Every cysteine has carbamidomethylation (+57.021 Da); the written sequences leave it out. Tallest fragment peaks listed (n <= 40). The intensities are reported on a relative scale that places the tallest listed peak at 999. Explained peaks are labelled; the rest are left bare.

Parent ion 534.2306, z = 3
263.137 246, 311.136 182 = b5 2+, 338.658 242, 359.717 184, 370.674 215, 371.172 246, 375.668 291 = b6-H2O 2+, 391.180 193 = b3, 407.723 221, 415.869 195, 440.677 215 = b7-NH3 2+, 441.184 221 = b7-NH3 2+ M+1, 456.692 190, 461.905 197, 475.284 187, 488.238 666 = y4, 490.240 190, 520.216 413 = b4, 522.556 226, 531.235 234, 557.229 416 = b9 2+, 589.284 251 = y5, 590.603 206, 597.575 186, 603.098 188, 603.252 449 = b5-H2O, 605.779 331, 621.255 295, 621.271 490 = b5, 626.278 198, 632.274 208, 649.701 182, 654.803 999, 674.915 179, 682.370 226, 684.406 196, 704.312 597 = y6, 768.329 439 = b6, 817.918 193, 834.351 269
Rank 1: SM[Oxidation]RETFEDTPEDK, high
Chemical formula: C65H101N17O28S; Precursor error: -1.4 ppm; Cleavages seen: 7 of 12; Protein's organism: Candidatus Lokiarchaeum; Precursor neutral mass: 1599.670 Da; Order not shown by the fragments: S1-R3, P10-K13

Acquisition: Source organism: Candidatus Lokiarchaeum ossiferum. Recorded for this sample: material: formaldehyde-crosslinked cell lysate; treatment: anti-Lokiactin antibody pull-down; extract: immunoprecipitation, on-bead digest. Peptides were produced with trypsin as the protease. The experiment used timsTOF HT as its mass spectrometer.